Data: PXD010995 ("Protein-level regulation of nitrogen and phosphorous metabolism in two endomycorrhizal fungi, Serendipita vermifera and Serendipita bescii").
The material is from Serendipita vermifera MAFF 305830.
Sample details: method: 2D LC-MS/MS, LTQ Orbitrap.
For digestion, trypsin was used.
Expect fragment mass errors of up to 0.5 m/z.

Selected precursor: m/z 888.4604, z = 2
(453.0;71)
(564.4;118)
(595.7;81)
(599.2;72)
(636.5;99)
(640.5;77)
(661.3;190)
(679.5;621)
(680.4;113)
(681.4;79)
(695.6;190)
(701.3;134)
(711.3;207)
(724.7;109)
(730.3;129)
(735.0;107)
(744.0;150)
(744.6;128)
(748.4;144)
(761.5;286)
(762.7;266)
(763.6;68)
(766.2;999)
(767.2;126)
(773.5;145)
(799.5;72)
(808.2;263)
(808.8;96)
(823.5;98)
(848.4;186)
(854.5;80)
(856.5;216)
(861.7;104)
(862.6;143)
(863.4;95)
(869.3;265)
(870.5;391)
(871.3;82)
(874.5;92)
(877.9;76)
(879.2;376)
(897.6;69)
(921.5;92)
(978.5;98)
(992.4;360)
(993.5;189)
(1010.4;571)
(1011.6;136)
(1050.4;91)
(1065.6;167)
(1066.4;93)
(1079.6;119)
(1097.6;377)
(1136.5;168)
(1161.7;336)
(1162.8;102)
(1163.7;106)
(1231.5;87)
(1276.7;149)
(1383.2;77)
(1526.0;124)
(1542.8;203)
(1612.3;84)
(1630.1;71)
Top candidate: AGEVAVLASVLSDSQDSK
Confidence: 99%
Modified residues: none
Molecular formula: C74H126N20O30
Calculated monoisotopic mass: 1774.8949 Da
Error: +6.4 ppm
Intensity explained: 44%
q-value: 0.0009
Protein's organism: Serendipita vermifera
Ion assignments:
(453.0;71) <none>
(564.4;118) <y5>
(595.7;81) <none>
(599.2;72) <none>
(636.5;99) <none>
(640.5;77) <b7>
(661.3;190) <y6-18>
(679.5;621) <y6>
(680.4;113) <y6 M+1>
(681.4;79) <none>
(695.6;190) <none>
(701.3;134) <none>
(711.3;207) <b8>
(724.7;109) <none>
(730.3;129) <none>
(735.0;107) <none>
(744.0;150) <none>
(744.6;128) <none>
(748.4;144) <none>
(761.5;286) <none>
(762.7;266) <none>
(763.6;68) <none>
(766.2;999) <y7>
(767.2;126) <y7 M+1>
(773.5;145) <none>
(799.5;72) <none>
(808.2;263) <none>
(808.8;96) <none>
(823.5;98) <none>
(848.4;186) <none>
(854.5;80) <none>
(856.5;216) <none>
(861.7;104) <none>
(862.6;143) <none>
(863.4;95) <none>
(869.3;265) <none>
(870.5;391) <none>
(871.3;82) <none>
(874.5;92) <none>
(877.9;76) <none>
(879.2;376) <none>
(897.6;69) <b10>
(921.5;92) <none>
(978.5;98) <y9>
(992.4;360) <b11-18>
(993.5;189) <b11-18 M+1>
(1010.4;571) <b11>
(1011.6;136) <none>
(1050.4;91) <none>
(1065.6;167) <y10>
(1066.4;93) <y10 M+1>
(1079.6;119) <b12-18>
(1097.6;377) <b12>
(1136.5;168) <y11>
(1161.7;336) <none>
(1162.8;102) <none>
(1163.7;106) <none>
(1231.5;87) <y12-18>
(1276.7;149) <none>
(1383.2;77) <none>
(1526.0;124) <none>
(1542.8;203) <b16>
(1612.3;84) <none>
(1630.1;71) <none>